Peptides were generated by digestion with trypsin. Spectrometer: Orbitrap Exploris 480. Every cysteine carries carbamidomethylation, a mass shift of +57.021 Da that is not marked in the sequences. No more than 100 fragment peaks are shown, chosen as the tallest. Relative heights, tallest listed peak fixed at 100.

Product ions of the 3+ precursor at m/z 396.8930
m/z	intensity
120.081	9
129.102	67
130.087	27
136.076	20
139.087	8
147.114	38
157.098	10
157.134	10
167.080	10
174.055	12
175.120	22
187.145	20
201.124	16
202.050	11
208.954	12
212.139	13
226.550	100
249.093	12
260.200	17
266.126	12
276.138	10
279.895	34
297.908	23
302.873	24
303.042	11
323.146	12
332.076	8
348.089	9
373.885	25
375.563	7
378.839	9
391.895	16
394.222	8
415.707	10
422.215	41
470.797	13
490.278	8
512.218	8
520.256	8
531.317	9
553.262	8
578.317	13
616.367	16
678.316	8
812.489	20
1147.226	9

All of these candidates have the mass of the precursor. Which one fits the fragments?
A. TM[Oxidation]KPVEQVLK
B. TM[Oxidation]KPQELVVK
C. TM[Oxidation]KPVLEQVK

A. The b and y ion matches total 7 for A, 4 for B and 5 for C.

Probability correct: 99%
Peak identities:
| m/z | ion |
|---|---|
| 147.114 | y1 |
| 260.200 | y2 |
| 616.367 | y5 |
| 812.489 | y7 |
| 470.797 | y8^2 |
| 249.093 | b2 |
| 415.707 | b7^2 |
| 129.102 | y1-H2O |
| 130.087 | y1-NH3 |
| 375.563 | precursor-CH4SO^3 |